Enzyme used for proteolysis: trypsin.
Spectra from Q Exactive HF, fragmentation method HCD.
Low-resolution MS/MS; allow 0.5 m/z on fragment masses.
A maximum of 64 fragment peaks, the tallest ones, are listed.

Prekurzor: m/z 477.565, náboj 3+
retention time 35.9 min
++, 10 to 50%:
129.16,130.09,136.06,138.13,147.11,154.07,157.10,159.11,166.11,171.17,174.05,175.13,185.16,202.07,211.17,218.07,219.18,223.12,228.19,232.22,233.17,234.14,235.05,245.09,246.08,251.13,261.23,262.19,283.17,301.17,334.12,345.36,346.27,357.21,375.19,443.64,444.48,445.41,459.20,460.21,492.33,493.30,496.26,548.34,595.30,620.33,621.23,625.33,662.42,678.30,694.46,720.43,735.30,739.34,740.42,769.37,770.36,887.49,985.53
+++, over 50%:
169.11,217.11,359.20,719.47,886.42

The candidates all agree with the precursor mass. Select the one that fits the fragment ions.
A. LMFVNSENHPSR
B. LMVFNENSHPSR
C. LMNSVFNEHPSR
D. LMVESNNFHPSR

(C)

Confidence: firm
Marked peaks: 175.13 is y1 | 262.19 is y2 | 496.26 is y4 | 625.33 is y5 | 739.34 is y6 | 886.42 is y7 | 443.64 is y7++ | 985.53 is y8 | 157.10 is y1-H2O | 459.20 is b8-H2O++ | 217.11 is a2 | 245.09 is b2 or y2-NH3 | 359.20 is y3 or b3 | 740.42 is y6 M+1 | 887.49 is y7 M+1